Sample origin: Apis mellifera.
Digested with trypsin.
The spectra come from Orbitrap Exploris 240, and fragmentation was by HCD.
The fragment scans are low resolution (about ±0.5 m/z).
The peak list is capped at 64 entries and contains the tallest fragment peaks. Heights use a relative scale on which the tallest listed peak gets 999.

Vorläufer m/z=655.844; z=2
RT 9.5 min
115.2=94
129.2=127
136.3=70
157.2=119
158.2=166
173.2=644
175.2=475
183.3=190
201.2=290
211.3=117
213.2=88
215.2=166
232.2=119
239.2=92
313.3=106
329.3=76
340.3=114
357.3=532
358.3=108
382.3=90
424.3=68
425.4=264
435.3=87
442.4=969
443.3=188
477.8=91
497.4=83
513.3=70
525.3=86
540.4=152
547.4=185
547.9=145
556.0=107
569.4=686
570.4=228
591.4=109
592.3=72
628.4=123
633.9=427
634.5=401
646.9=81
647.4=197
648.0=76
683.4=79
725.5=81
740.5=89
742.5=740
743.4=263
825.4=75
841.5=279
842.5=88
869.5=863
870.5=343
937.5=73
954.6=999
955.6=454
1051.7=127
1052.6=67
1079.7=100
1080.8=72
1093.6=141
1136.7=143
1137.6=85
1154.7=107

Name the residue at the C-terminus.
Arginine, R.

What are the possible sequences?
TVRPDNGEPIGR
P(correct): 99%

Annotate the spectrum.
175.2  y1
232.2  y2
442.4  y4
628.4  y6
742.5  y7
954.6  y9
477.8  y9++
556.0  y10++
201.2  b2
357.3  b3
569.4  b5
683.4  b6
740.5  b7
869.5  b8
435.3  b8++
1079.7  b10
540.4  b10++
1136.7  b11
157.2  y1-H2O
158.2  y1-NH3
215.2  y2-NH3
424.3  y4-H2O
425.4  y4-NH3
725.5  y7-NH3
937.5  y9-NH3
1093.6  y10-NH3
183.3  b2-H2O
340.3  b3-NH3
173.2  a2
329.3  a3
841.5  a8
1051.7  a10
646.9  parent-H2O++
358.3  b3 isotope
443.3  y4 isotope
570.4  b5 isotope
743.4  y7 isotope
870.5  b8 isotope
955.6  y9 isotope
1080.8  b10 isotope
1137.6  b11 isotope

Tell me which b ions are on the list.
b2, b3, b5, b6, b7, b8, b10 and b11.

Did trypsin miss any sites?
Zero missed sites.